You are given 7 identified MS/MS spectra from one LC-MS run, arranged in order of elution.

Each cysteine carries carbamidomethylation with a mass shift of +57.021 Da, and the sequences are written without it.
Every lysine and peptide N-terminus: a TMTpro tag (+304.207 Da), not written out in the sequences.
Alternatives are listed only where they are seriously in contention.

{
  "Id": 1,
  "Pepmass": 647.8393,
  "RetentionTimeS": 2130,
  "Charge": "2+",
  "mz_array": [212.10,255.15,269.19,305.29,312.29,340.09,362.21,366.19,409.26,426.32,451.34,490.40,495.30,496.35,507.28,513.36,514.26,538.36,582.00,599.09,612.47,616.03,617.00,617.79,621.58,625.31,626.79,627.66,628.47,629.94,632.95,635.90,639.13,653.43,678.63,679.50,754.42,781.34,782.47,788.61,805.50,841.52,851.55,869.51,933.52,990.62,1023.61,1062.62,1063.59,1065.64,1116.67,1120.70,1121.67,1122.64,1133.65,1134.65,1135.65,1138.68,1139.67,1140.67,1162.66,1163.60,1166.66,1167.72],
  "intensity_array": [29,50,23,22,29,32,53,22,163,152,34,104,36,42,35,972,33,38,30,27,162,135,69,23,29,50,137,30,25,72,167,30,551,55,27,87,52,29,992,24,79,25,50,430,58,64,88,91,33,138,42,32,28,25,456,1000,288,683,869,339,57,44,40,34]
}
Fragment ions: 426.32 -> y4, 513.36 -> y5, 805.50 -> y7, 933.52 -> y8, 362.21 -> b1, 490.40 -> b2, 653.43 -> b3, 782.47 -> b4, 869.51 -> b5, 1023.61 -> b7, 1120.70 -> b8, 255.15 -> y2-NH3, 312.29 -> y3-NH3, 409.26 -> y4-NH3, 495.30 -> y5-H2O, 496.35 -> y5-NH3, 851.55 -> b5-H2O, 841.52 -> a5, 639.13 -> precursor-H2O++, 514.26 -> y5 iso1, 1121.67 -> b8 iso1
Proposed peptide: GQYESPGPR (0.99)
Error: +0.2 ppm | Matched intensity: 42% | Bonds covered: 7 of 8 | Species: Streptomyces venezuelae

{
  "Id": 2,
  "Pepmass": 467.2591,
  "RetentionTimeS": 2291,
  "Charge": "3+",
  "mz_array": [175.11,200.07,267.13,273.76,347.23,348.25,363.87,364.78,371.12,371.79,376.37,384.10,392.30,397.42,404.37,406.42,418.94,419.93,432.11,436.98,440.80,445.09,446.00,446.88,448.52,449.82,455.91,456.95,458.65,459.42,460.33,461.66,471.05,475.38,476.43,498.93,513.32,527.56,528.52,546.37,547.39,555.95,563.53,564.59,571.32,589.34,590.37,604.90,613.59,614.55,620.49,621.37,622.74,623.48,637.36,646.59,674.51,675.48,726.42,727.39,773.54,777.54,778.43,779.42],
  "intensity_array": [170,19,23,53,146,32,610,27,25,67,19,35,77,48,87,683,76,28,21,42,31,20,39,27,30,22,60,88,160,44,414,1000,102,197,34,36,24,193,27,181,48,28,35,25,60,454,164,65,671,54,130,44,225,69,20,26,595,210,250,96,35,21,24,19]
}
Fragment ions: 175.11 -> y1, 347.23 -> y3, 460.33 -> y4, 589.34 -> y5, 726.42 -> y6, 363.87 -> y6++, 498.93 -> y9++, 404.37 -> b1, 475.38 -> b2, 546.37 -> b3, 674.51 -> b4, 406.42 -> b5++, 471.05 -> b6++, 527.56 -> b7++, 555.95 -> b8++, 613.59 -> b9++, 376.37 -> a1, 461.66 -> precursor-H2O+++, 476.43 -> b2 iso1, 547.39 -> b3 iso1, 590.37 -> y5 iso1, 675.48 -> b4 iso1, 727.39 -> y6 iso1
Proposed peptide: VAAQHELGDR (0.99)
Error: +1.0 ppm | Matched intensity: 76% | Bonds covered: 9 of 9 | Species: Streptomyces venezuelae

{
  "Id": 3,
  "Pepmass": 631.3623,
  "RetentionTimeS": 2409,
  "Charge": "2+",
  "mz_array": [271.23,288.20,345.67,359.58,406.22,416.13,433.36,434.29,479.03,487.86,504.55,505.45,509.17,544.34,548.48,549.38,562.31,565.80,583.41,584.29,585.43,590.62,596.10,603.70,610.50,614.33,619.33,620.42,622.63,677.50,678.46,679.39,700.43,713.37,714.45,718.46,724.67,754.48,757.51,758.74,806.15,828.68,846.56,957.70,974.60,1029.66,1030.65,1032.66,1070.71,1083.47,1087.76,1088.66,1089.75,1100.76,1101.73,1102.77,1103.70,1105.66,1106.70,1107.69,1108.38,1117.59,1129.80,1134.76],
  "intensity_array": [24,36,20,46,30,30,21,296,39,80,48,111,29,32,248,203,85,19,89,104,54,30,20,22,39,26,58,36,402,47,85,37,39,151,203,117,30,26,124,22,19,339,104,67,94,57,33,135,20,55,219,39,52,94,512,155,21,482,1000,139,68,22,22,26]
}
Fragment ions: 288.20 -> y2, 757.51 -> y7, 828.68 -> y8, 434.29 -> b1, 505.45 -> b2, 562.31 -> b3, 619.33 -> b4, 718.46 -> b5, 846.56 -> b6, 974.60 -> b7, 1087.76 -> b8, 271.23 -> y2-NH3, 957.70 -> b7-NH3, 1070.71 -> b8-NH3, 622.63 -> precursor-H2O++, 1088.66 -> b8 iso1
Proposed peptide: EAGGVQQIR (0.99)
Error: -0.8 ppm | Matched intensity: 31% | Bonds covered: 8 of 8 | Species: Streptomyces venezuelae

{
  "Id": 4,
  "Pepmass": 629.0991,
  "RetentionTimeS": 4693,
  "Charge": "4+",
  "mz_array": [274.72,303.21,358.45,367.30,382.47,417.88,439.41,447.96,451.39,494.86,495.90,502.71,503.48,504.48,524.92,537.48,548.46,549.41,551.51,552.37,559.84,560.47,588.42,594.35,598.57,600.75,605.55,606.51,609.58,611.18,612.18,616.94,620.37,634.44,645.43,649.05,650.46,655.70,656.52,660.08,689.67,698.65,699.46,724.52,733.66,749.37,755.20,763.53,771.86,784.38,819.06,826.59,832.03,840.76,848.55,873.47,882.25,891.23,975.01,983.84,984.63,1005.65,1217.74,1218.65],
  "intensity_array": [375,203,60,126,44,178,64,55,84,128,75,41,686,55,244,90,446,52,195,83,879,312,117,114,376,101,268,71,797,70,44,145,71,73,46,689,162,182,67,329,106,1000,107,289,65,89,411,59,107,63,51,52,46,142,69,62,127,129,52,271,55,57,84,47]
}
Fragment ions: 451.39 -> y1, 548.46 -> y2, 274.72 -> y2++, 605.55 -> y3, 303.21 -> y3++, 367.30 -> y4++, 417.88 -> y5++, 524.92 -> y7++, 598.57 -> y8++, 649.05 -> y9++, 698.65 -> y10++, 755.20 -> y11++, 819.06 -> y12++, 634.44 -> b3, 763.53 -> b4, 1005.65 -> b6, 503.48 -> b6++, 559.84 -> b7++, 1217.74 -> b8, 609.58 -> b8++, 660.08 -> b9++, 840.76 -> b12++, 891.23 -> b13++, 983.84 -> b15++, 588.42 -> y3-NH3, 724.52 -> b10-H2O++, 882.25 -> b13-H2O++, 549.41 -> y2 iso1, 1218.65 -> b8 iso1
Proposed peptide: SLEENQLVTFDVTQGPK (0.99)
Error: +0.1 ppm | Matched intensity: 73% | Bonds covered: 13 of 16 | Species: Streptomyces venezuelae

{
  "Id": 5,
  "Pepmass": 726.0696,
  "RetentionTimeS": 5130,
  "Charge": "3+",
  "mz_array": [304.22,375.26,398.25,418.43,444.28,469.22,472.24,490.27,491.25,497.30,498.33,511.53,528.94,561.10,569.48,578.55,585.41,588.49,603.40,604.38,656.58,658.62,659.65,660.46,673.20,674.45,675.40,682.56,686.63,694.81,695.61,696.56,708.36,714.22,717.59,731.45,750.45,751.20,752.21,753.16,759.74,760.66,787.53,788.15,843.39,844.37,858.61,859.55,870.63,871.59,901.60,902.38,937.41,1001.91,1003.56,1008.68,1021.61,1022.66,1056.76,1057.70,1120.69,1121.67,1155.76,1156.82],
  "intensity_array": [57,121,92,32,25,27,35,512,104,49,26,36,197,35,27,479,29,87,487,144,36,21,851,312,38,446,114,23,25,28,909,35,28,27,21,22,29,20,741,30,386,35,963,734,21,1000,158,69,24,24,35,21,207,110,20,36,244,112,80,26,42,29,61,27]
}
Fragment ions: 304.22 -> y2, 375.26 -> y3, 490.27 -> y4, 603.40 -> y5, 674.45 -> y6, 787.53 -> y7, 858.61 -> y8, 1021.61 -> y9, 511.53 -> y9++, 1120.69 -> y10, 561.10 -> y10++, 682.56 -> y13++, 759.74 -> y15++, 418.43 -> b1, 588.49 -> b3, 870.63 -> b7, 1056.76 -> b9, 528.94 -> b9++, 1155.76 -> b10, 578.55 -> b10++, 695.61 -> b12++, 752.21 -> b13++, 901.60 -> b16++, 937.41 -> b17++, 1001.91 -> b18++, 585.41 -> y5-H2O, 1003.56 -> y9-H2O, 659.65 -> b4 or b11++, 844.37 -> b15++ or y17++, 491.25 -> y4 iso1, 604.38 -> y5 iso1, 675.40 -> y6 iso1, 859.55 -> y8 iso1, 1022.66 -> y9 iso1, 1057.70 -> b9 iso1, 1121.67 -> y10 iso1, 1156.82 -> b10 iso1
Proposed peptide: IAVAPGGGEVYALAIDAER (0.99)
Error: +0.4 ppm | Matched intensity: 83% | Bonds covered: 15 of 18 | Species: Streptomyces venezuelae

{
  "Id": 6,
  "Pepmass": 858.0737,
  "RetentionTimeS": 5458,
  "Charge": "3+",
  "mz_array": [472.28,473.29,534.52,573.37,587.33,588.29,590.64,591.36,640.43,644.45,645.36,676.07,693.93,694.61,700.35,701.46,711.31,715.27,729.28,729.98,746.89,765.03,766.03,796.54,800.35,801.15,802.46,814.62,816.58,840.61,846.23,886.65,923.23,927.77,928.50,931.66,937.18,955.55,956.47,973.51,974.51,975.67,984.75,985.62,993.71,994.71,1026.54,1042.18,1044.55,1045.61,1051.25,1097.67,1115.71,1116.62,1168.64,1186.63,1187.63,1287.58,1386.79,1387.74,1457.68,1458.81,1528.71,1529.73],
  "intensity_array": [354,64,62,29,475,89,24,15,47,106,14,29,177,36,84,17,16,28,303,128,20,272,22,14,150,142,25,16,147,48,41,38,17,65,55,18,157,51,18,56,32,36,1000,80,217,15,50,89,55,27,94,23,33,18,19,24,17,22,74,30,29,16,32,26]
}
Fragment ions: 472.28 -> y4, 587.33 -> y5, 700.35 -> y6, 973.51 -> y9, 1044.55 -> y10, 1115.71 -> y11, 1186.63 -> y12, 1287.58 -> b9, 644.45 -> b9++, 1386.79 -> b10, 693.93 -> b10++, 1457.68 -> b11, 729.28 -> b11++, 1528.71 -> b12, 765.03 -> b12++, 800.35 -> b13++, 886.65 -> b15++, 937.18 -> b16++, 993.71 -> b17++, 1051.25 -> b18++, 955.55 -> y9-H2O, 1026.54 -> y10-H2O, 984.75 -> b17-H2O++, 588.29 -> y5 iso1, 701.46 -> y6 iso1, 956.47 -> y9-H2O iso1, 974.51 -> y9 iso1, 1045.61 -> y10 iso1, 1116.62 -> y11 iso1, 1187.63 -> y12 iso1, 1387.74 -> b10 iso1, 1458.81 -> b11 iso1, 1529.73 -> b12 iso1
Proposed peptide: DASM(ox)AM(ox)CALVAAADGTIDPAER (0.90)
Error: +2.1 ppm | Matched intensity: 75% | Bonds covered: 9 of 21 | Species: Streptomyces venezuelae

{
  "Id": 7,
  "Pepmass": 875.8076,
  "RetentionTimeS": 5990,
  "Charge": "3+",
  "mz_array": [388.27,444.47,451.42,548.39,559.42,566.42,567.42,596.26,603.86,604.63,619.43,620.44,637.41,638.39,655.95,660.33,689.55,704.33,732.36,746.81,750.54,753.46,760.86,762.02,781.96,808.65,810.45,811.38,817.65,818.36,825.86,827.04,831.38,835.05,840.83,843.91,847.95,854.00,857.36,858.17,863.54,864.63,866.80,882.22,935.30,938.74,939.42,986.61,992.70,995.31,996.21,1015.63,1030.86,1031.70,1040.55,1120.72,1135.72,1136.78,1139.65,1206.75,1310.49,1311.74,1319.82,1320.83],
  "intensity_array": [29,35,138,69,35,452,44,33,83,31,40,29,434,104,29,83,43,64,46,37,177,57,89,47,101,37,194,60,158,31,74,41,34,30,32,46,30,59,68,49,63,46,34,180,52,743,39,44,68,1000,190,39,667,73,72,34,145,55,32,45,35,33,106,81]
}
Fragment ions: 451.42 -> y1, 750.54 -> y4, 992.70 -> y6, 1120.72 -> y8, 854.00 -> y14++, 1206.75 -> b8, 603.86 -> b8++, 1319.82 -> b9, 660.33 -> b9++, 753.46 -> b11++, 781.96 -> b12++, 817.65 -> b13++, 882.22 -> b14++, 938.74 -> b15++, 1320.83 -> b9 iso1
Proposed peptide: MPAEWTVSLGEGAELVAEK (0.99)
Error: -0.3 ppm | Matched intensity: 30% | Bonds covered: 9 of 18 | Species: Streptomyces venezuelae

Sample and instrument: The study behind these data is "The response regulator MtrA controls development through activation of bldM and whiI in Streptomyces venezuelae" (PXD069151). Source species: Streptomyces venezuelae. Experimental condition: strain: NRRL B-65442; material: mycelium from agar colonies; time: 5 days; mixed channels: wild type and mtrA deletion, each on MYM agar and R2YE agar; genome: NZ_CP018074.1. For digestion, trypsin was used. Spectra were acquired by CID fragmentation; the instrument was Orbitrap Eclipse. Fragment masses are of low resolution, good to about 0.5 m/z.